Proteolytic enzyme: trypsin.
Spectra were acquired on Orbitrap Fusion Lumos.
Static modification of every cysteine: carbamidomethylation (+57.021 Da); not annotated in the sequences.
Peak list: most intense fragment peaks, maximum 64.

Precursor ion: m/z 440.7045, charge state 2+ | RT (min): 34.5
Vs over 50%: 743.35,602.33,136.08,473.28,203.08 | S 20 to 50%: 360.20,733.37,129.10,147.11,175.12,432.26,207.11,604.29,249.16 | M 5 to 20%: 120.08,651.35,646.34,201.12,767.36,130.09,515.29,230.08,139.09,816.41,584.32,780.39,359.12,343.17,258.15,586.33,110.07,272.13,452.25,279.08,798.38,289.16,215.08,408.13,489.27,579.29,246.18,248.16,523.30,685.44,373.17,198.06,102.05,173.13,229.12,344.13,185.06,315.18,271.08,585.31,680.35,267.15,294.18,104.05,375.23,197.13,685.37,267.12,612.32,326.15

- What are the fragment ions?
  175.12 -> y_1 +R | 289.16 -> y_2 +N | 360.20 -> y_3 +A | 473.28 -> y_4 +I | 602.33 -> y_5 +E | 733.37 -> y_6 +M | 279.08 -> b_2 +M[+15.9949]M | 408.13 -> b_3 +E | 272.13 -> y_2-NH3 | 343.17 -> y_3-NH3 | 584.32 -> y_5-H2O | 215.08 -> b_2-CH4SO | 344.13 -> b_3-CH4SO | 102.05 -> Imm-E | 104.05 -> Imm-M

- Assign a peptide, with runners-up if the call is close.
  M[+15.9949]MEIANR
Estimated confidence: firm, 98%

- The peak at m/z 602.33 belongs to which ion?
  What appears at m/z 602.33 is y_5, namely the last 5 residues (EIANR), charge 1+.

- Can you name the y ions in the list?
  y1, y2, y3, y4, y5 and y6.